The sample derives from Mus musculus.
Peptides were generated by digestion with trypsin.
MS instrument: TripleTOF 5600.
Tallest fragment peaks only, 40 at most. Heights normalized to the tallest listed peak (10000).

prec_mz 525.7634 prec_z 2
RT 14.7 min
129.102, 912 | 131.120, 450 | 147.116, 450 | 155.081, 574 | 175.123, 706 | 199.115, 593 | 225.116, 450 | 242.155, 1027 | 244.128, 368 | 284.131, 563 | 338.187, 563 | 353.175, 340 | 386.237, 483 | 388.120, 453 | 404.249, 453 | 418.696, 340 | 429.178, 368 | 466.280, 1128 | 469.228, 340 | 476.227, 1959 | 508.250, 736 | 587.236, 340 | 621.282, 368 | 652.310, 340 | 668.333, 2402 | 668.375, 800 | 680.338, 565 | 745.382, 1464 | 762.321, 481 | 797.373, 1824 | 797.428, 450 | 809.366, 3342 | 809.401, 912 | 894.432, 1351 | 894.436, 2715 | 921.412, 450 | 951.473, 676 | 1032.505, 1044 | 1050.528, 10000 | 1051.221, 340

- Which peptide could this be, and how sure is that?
    VGPESDKYR, probability 0.99

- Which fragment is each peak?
  338.19 (y2 +YR), 466.28 (y3 +K), 668.33 (y5 +SD), 797.37 (y6 +E), 894.43 (y7 +P), 476.23 (y8(2+) +G), 129.10 (a2)

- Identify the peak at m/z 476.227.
  Peak m/z 476.227 -> y8(2+): the last 8 residues (GPESDKYR), charge 2+.

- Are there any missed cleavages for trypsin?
  It contains 1, located after K7.